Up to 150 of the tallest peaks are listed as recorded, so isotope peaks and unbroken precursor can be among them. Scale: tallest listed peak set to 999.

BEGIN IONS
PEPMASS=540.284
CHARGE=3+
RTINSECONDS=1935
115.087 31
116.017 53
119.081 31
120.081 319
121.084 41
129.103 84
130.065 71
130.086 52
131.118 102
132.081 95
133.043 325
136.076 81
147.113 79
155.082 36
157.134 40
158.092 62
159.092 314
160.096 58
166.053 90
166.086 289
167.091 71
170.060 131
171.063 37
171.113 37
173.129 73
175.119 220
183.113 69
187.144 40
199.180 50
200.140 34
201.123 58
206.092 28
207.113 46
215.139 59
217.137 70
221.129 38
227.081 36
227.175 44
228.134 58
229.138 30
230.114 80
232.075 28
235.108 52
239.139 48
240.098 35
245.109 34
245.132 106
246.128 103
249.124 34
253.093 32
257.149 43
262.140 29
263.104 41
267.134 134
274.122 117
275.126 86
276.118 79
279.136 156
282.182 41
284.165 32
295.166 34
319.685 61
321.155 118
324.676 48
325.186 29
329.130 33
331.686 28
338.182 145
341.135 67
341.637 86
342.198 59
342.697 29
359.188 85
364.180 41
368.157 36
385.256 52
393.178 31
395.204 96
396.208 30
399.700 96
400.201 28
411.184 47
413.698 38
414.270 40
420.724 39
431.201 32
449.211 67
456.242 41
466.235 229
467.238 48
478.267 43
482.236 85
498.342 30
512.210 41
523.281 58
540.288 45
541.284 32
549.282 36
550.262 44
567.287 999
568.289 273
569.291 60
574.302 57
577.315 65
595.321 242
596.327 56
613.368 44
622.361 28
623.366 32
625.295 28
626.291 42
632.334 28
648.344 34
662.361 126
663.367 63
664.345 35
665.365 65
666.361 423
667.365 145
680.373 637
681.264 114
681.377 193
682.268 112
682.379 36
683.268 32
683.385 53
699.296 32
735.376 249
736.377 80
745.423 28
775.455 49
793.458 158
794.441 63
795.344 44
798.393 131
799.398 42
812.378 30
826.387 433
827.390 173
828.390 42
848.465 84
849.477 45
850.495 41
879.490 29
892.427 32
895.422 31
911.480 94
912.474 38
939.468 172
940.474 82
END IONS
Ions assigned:
y4	567.287
y5	680.373
b7	826.387
b6	666.361
imm C(cam)	133.043
y4 13C	568.289
b5	595.321
y1	175.119
y5 13C	681.377
b7 13C	827.390
b8	939.468
y6	793.458
b6 13C	667.365
y2	338.182
a7	798.393
y5-H2O	662.361
y2-NH3	321.155
int(C(cam)L)	274.122
int(C(cam)L-CO)	246.128
b3	395.204
a8	911.480
b4	482.236
b8 13C	940.474
imm Y	136.076
int(TQ)	230.114
a2	173.129
b2-H2O	183.113
y3-NH3	449.211
y5-H2O 13C	663.367
y1-NH3	158.092
y4 13C2	569.291
int(LT)	215.139
b2	201.123
b5 13C	596.327
int(LL-CO)	199.180
b6-H2O++	324.676
parent+++	540.288
y4-NH3	550.262
int(LL)	227.175
b7 13C2	828.390
a7 13C	799.398
int(LT-CO)	187.144
b7++	413.698
y4-H2O	549.282
y5 13C2	682.379
b6-H2O	648.344
int(TQY)	393.178
b3 13C	396.208
b11-H2O++	632.334
int(AC(cam))	232.075
y5-H2O++	331.686
Matches:
- TVH(cam)SLAC(cam)LLTQYR: 0.75
- (cam)-TVHSLAC(cam)LLTQYR: 0.10
The fragments leave the site open.
Protein: Multifunctional protein CAD (CAD, P27708)
Residues: 2086-2098
Observed mass: 1617.830 Da

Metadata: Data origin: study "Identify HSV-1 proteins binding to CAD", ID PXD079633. Biological source: Homo sapiens. Conditions of this sample: strain: HEK293T; material: cell lysate; genotype: overexpression of Flag-tagged CAD; treatment: HSV-1 infection. Peptides were produced with trypsin as the protease. MS instrument: Q Exactive | fragmentation: HCD.